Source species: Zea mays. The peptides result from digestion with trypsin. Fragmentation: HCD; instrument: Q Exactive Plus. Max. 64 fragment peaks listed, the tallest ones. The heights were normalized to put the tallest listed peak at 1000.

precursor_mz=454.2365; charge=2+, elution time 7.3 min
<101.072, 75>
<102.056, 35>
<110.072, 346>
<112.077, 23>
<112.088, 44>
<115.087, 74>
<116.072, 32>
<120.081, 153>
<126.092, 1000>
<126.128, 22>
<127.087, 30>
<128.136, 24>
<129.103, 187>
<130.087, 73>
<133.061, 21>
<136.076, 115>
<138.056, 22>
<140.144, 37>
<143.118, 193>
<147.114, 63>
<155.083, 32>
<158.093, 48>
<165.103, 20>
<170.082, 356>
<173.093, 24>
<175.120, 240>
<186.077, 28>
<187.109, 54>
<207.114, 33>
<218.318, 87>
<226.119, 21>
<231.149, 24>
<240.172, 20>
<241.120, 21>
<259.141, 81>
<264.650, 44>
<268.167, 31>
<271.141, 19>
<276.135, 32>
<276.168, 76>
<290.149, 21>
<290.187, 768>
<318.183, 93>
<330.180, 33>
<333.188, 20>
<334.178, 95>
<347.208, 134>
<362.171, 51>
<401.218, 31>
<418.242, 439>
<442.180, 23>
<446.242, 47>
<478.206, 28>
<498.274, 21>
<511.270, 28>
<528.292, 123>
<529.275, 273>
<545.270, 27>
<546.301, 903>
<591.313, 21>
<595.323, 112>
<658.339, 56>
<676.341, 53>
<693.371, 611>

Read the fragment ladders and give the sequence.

In neutral form, the 2+ precursor at m/z 454.2365 has a mass of 906.458 Da.

From a start of water plus a proton (19.018), the y ions read from the C-terminal end:
y1 175.120: +156.102 = R
y2 276.168: +101.048 = T
y3 347.208: +71.040 = A
y4 418.242: +71.034 = A
y5 546.301: +128.059 = Q
y6 693.371: +147.070 = F
Delta (MH+ - last y): 214.09 = possibly D + V (order not shown)

So far the sequence reads (214.09 Da)FQAATR, with masses in place of the unread parts.

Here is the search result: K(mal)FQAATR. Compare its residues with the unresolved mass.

Gap 214.09 -> K(mal) (214.095)
Whole peptide: calculated 906.456 Da, measured 906.458.

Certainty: very high, 99%
Labelled peaks:
101.07  immonium Q
112.09  immonium R-NH3
120.08  immonium F
155.08  AT-H2O internal
158.09  y1-NH3
173.09  AT internal
175.12  y1
187.11  a1
259.14  y2-NH3
264.65  y5-H2O++
271.14  QAA internal
276.14  FQ internal
276.17  y2
330.18  y3-NH3
334.18  a2
347.21  y3
362.17  b2
401.22  y4-NH3
418.24  y4
528.29  y5-H2O
529.28  y5-NH3
546.30  y5
676.34  y6-NH3
693.37  y6